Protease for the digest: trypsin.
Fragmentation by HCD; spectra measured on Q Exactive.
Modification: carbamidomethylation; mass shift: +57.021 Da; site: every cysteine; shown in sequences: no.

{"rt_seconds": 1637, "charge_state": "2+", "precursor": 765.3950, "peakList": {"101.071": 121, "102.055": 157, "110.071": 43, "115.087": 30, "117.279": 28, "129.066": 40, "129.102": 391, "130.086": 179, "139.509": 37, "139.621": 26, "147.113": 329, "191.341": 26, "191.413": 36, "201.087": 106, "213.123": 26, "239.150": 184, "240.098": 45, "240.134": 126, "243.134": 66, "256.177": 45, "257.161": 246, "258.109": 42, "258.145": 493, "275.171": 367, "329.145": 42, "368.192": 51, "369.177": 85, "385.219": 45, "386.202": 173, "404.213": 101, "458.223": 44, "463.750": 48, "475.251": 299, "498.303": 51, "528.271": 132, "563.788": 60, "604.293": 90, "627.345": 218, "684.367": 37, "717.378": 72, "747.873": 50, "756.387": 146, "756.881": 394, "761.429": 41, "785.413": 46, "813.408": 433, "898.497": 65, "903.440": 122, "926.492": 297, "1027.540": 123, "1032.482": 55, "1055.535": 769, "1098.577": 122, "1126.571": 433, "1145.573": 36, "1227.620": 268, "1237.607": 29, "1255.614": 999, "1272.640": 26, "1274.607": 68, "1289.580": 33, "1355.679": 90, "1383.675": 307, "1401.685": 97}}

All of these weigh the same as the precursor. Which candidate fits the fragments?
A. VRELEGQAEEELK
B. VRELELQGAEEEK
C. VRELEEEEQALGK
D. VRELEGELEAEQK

D
For the b and y ions, the match counts are 11 for A, 10 for B, 11 for C and 24 for D.

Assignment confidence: 99%
Fragment annotation:
147.113 → y1 +K
275.171 → y2 +Q
404.213 → y3 +E
475.251 → y4 +A
604.293 → y5 +E
717.378 → y6 +L
903.440 → y8 +GE
1032.482 → y9 +E
1145.573 → y10 +L
1274.607 → y11 +E
256.177 → b2 +VR
385.219 → b3 +E
498.303 → b4 +L
627.345 → b5 +E
684.367 → b6 +G
813.408 → b7 +E
926.492 → b8 +L
463.750 → b8²⁺
1055.535 → b9 +E
528.271 → b9²⁺
1126.571 → b10 +A
563.788 → b10²⁺
1255.614 → b11 +E
1383.675 → b12 +Q
129.102 → y1-H2O
130.086 → y1-NH3
257.161 → y2-H2O
258.145 → y2-NH3
386.202 → y3-H2O
458.223 → y4-NH3
239.150 → b2-NH3
368.192 → b3-NH3
1237.607 → b11-H2O
785.413 → a7
898.497 → a8
1027.540 → a9
1098.577 → a10
1227.620 → a11
1355.679 → a12
756.387 → prec-H2O²⁺
756.881 → prec-NH3²⁺
201.087 → internal EA
240.098 → internal EQ-H2O
243.134 → internal EL
258.109 → internal EQ
329.145 → internal AEQ
101.071 → immonium Q
102.055 → immonium E